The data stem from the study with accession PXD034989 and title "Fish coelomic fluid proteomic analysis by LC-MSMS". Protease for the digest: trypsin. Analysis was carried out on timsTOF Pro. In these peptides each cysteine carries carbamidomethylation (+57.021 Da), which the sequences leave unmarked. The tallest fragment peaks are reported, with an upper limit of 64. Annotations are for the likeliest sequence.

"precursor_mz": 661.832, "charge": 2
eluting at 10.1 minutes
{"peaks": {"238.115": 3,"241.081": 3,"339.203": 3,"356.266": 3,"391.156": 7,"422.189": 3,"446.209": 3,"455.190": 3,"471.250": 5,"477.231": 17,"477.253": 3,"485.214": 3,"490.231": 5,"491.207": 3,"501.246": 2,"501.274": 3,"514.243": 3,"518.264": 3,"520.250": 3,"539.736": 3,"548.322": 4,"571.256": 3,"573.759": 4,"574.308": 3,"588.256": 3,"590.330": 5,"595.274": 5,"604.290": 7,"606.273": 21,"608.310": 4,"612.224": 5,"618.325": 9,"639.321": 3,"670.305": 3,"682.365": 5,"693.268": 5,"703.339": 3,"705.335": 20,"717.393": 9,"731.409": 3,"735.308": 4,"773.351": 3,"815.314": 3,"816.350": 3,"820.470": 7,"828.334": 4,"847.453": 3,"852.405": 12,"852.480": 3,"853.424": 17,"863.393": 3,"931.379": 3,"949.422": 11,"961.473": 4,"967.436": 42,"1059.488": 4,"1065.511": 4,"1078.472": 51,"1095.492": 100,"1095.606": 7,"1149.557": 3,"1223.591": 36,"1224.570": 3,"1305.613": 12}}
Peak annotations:
1095.492: y9+
1078.472: y9-NH3+
967.436: y8+
1223.591: y10+
606.273: y5+
705.335: y6+
477.231: y4+
852.405: y7+
949.422: y8-H2O+
717.393: b6+
618.325: b5+
590.330: a5+
490.231: int(QDFV)
339.203: b3-NH3+
539.736: y9-NH3++
588.256: y5-H2O+
Putative peptide: VKQDFVEDSQK
Match confidence: 99%
Monoisotopic mass: 1321.6514 Da
Intensity explained: 64%
Neutral mass: 1321.649 Da
Order not fixed by the main ion series: D8-K11